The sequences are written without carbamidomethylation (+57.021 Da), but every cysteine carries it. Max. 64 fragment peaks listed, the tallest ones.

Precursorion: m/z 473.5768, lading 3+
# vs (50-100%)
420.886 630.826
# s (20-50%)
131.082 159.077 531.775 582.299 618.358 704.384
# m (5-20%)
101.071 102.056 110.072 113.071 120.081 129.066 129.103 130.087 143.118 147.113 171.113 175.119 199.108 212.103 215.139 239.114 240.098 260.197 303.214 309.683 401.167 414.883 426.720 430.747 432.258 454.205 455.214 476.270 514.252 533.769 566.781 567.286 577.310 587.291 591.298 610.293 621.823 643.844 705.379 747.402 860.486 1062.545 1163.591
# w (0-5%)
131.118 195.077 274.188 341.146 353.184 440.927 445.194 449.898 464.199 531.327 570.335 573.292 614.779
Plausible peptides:
  ASPTSDIESVERK	very strong, 99%
Chemical formula: C58H99N17O24 | Calculated monoisotopic mass: 1417.7049 Da | Intensity explained: 58% | Source protein: DDB1- and CUL4-associated factor 5 (DCAF5, Q96JK2) | Position in protein: 647-659 | Protein's organism: Homo sapiens
Fragment annotation:
147.113 y1
303.214 y2
432.258 y3
531.327 y4
618.358 y5
309.683 y5++
747.402 y6
860.486 y7
430.747 y7++
1062.545 y9
531.775 y9++
1163.591 y10
582.299 y10++
630.826 y11++
420.886 y11+++
449.898 y12+++
159.077 b2
129.103 y1-H2O
130.087 y1-NH3
573.292 y10-H2O++
621.823 y11-H2O++
131.082 a2
401.167 internal-PTSD
445.194 internal-SDIE
514.252 internal-PTSDI
102.056 imm. E

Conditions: Source organism: Homo sapiens. Sample details: strain: U2OS; material: cells; method: Q Exactive HF. Cleavage enzyme: trypsin. Fragmentation mode: HCD.